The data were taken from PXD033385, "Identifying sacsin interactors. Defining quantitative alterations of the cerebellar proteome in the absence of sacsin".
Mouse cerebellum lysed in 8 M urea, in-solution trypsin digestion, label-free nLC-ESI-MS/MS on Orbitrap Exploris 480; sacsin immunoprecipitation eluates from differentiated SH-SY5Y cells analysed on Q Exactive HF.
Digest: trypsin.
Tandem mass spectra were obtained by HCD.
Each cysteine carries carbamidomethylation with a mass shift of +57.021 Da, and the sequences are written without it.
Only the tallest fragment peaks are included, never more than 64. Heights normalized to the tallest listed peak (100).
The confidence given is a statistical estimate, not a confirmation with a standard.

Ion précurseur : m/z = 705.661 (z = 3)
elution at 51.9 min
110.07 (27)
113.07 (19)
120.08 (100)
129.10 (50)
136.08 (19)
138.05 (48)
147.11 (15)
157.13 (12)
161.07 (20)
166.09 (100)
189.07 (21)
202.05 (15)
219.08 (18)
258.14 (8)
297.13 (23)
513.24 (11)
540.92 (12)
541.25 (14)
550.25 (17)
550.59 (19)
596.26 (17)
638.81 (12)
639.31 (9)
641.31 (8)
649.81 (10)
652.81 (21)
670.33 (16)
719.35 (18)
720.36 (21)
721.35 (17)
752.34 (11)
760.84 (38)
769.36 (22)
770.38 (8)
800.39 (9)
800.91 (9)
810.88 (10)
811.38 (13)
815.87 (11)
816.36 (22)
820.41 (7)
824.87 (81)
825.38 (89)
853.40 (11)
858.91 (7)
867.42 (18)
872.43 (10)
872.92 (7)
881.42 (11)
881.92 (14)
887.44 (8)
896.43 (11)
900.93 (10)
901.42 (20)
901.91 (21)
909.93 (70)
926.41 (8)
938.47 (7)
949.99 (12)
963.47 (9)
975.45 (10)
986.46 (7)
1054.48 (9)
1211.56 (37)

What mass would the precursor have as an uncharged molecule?
The value is 2113.961 Da, the product of (m/z − 1.00728) and 3.

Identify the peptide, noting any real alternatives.
KEGSSHNWQHITDQIGMF, firm, 99%

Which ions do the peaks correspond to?
166.09: y1, 297.13: y2, 811.38: y7, 258.14: b2, 926.41: b8, 1054.48: b9, 596.26: b10²⁺, 652.81: b11²⁺, 760.84: b13²⁺, 824.87: b14²⁺, 881.42: b15²⁺, 909.93: b16²⁺, 975.45: b17²⁺, 752.34: b13-NH3²⁺, 815.87: b14-H2O²⁺, 816.36: b14-NH3²⁺, 872.43: b15-H2O²⁺, 872.92: b15-NH3²⁺, 900.93: b16-H2O²⁺, 901.42: b16-NH3²⁺, 161.07: GM-CO internal, 189.07: GM internal, 110.07: immonium H, 120.08: immonium F, 825.38: b14²⁺ iso1, 881.92: b15²⁺ iso1

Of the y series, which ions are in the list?
y1, y2 and y7.